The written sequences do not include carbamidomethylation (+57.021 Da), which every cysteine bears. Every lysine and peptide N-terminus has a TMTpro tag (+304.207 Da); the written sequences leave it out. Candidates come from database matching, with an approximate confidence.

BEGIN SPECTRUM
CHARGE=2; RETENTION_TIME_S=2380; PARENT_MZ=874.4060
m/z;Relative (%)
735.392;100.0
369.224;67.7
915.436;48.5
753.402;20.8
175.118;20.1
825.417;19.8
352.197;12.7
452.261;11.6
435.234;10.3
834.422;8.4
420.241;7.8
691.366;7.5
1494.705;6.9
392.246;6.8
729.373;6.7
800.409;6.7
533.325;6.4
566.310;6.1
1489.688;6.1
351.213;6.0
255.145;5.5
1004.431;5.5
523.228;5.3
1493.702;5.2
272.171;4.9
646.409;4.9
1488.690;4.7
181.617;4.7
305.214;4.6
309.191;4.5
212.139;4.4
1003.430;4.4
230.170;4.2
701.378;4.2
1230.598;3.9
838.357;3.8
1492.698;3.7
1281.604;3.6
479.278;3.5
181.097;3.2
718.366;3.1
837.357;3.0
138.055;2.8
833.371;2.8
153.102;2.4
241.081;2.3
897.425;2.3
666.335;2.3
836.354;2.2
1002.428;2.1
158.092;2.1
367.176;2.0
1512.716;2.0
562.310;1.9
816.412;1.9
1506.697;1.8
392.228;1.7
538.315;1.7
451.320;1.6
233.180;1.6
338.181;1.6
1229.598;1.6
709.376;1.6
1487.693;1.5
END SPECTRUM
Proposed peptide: SSSYADPWT(ph)PPR (99%)
Modified residues: phosphorylation on T9 | Elemental formula: C69[13C]7H112N17[15N]2O26P | Theoretical neutral mass: 1746.7939 Da | Mass error: +2.0 ppm | Explained intensity: 66% | Cleavages seen: 9 of 11 | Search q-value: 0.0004 | Taxon: Homo sapiens | Precursor neutral mass: 1746.797 Da
Peak labels: y1-NH3 158.092, y1 175.118, y2-NH3 255.145, y2 272.171, intact tag 305.214, y3-H2O 351.213, y3-NH3 352.197, y3 369.224, b1 392.246, y4-H3PO4 452.261, b2 479.278, a3 538.315, b3 566.310, a4 701.378, b4 729.373, y6-H3PO4 735.392, b5 800.409, p-H3PO4^2+ 825.417, y6 833.371, b6-H2O 897.425, b6 915.436, b9-H3PO4 1281.604

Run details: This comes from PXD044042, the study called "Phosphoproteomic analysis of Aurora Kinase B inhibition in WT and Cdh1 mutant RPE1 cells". The sample was taken from Homo sapiens. Conditions of this sample: strain: RPE1; material: cells; tmt mix: wild type and Cdh1 mutant, barasertib and untreated. Digestion enzyme: trypsin. How were the spectra acquired? On Orbitrap Eclipse, using HCD.